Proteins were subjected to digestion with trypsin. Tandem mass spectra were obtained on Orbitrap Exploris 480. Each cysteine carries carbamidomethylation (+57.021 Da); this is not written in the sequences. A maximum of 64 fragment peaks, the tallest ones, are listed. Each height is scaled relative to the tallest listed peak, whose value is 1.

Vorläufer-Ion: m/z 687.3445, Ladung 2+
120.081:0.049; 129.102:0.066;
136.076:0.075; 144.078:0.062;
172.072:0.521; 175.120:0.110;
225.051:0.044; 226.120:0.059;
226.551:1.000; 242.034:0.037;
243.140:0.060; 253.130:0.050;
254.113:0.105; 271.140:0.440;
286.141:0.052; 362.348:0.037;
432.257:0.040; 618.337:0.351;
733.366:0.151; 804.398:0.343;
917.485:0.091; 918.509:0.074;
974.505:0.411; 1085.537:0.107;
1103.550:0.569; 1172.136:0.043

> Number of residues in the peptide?
13 residues.

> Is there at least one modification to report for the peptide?
The answer is no.

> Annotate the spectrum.
a2 (144.078), b2 (172.072), y1 (175.120), b3-H2O (253.130), b3-NH3 (254.113), b3 (271.140), internal GVE (286.141), y4 (432.257), y5 (618.337), y6 (733.366), y7 (804.398), y8 (917.485), y9 (974.505), y10-H2O (1085.537), y10 (1103.550)

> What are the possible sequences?
NGVEGLADWGSIR (near certain)

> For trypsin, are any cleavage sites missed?
Zero.

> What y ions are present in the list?
y1, y4, y5, y6, y7, y8, y9 and y10.

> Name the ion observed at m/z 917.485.
The peak at m/z 917.485 comes from y8, that is, the last 8 residues (LADWGSIR), charge 1+.